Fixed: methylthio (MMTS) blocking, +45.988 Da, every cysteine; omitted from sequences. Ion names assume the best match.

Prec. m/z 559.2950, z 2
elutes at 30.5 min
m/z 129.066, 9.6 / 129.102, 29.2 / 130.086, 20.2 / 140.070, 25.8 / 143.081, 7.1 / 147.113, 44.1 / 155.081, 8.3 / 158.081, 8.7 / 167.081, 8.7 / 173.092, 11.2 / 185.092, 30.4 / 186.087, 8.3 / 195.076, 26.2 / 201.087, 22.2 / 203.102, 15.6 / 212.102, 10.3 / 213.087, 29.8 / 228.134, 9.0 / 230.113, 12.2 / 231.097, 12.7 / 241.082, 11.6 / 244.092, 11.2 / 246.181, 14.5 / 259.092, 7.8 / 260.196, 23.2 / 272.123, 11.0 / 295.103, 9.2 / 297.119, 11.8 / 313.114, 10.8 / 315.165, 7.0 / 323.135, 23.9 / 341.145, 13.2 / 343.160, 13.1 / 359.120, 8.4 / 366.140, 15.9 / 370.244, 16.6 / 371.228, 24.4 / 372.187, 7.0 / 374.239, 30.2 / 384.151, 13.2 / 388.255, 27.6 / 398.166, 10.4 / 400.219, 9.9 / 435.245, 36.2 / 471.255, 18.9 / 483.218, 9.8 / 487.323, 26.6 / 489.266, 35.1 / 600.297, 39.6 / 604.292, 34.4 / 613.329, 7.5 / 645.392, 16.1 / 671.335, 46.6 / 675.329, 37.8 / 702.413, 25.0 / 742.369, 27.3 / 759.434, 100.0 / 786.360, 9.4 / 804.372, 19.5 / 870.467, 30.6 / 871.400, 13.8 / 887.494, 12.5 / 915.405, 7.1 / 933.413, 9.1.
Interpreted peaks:
  147.113 y1
  260.196 y2
  388.255 y3
  487.323 y4
  645.392 y6
  702.413 y7
  759.434 y8
  887.494 y9
  231.097 b2
  129.102 y1-H2O
  130.086 y1-NH3
  370.244 y3-H2O
  371.228 y3-NH3
  870.467 y9-NH3
  435.245 y9-H2O²⁺
  213.087 b2-H2O
  341.145 b3-H2O
  398.166 b4-H2O
  203.102 a2
  315.165 internal-GSAV
Proposed sequence: ETQGGSAVQLK
Match probability: 0.99
Close rivals: none close
Modifications: none | Mass error: -1.8 ppm | Cleavages seen: 8 of 10 | Taxon: Marchantia polymorpha

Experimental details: Sampled organism(s): Marchantia polymorpha. The digestion used trypsin. Instrument and fragmentation method: Orbitrap Exploris 480, HCD.